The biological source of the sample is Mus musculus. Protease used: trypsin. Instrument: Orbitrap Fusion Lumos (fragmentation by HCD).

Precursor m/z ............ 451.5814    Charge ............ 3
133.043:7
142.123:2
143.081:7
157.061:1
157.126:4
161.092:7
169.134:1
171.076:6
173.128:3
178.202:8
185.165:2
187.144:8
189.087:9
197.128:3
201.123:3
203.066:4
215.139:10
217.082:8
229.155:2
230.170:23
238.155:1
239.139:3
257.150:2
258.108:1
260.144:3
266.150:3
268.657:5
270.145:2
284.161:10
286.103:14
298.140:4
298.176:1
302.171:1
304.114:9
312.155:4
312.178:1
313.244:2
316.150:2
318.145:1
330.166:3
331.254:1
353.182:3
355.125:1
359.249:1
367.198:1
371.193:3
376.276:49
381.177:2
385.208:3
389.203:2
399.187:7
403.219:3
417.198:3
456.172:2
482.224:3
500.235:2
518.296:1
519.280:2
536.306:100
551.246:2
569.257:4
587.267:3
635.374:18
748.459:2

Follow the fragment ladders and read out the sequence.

Precursor at m/z 451.5814 and 3+, hence neutral mass 1351.722 Da.

y fragments, read from the C-terminus, starting with one water and one proton (19.018):
y1 376.276: +357.258 = K(+229.16)
y2 536.306: +160.030 = C(+57.02)
y3 635.374: +99.068 = V
y4 748.459: +113.085 = L/I
Subtracting the last y ion from MH+: 604.27 = an unresolved gap

The b ladder begins at 1.007 (a proton) and is read from the N-terminus:
b2 189.087: +188.080 = possibly G + M, or S + T
b3 302.171: +113.084 = L/I
b4 403.219: +101.048 = T

Across the two ladders, b 403.219 to the complement of y 748.459: 202.06 = possibly A + M, or D + S

Result: <188.080>LT<202.06>LVC[Carbamidomethyl]K[TMT6plex], incomplete where a mass is shown. Any L could be I.

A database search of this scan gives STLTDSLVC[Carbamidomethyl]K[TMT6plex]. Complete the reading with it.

Gap 188.080 -> ST (188.080)
Gap 202.06 -> DS (202.059)
Whole peptide: calculated 1351.722 Da, measured 1351.722.

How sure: 0.99
Marked peaks:
imm(C(cam)) 133.04
a2 161.09
b2-H2O 171.08
SL-CO internal 173.13
TL-CO internal 187.14
b2 189.09
TL-H2O internal 197.13
SL internal 201.12
DS internal 203.07
TL internal 215.14
TD internal 217.08
cleaved tag 230.17
y2-NH3(2+) 260.14
y2(2+) 268.66
b3-H2O 284.16
TDS-H2O internal 286.10
DSL-H2O internal 298.14
b3 302.17
TDS internal 304.11
LTD-H2O internal 312.16
DSL internal 316.15
LTD internal 330.17
y1-NH3 359.25
y1 376.28
b4-H2O 385.21
b4 403.22
LTDS internal 417.20
b5-H2O 500.24
y2-H2O 518.30
y2-NH3 519.28
y2 536.31
b6-H2O 587.27
y3 635.37
y4 748.46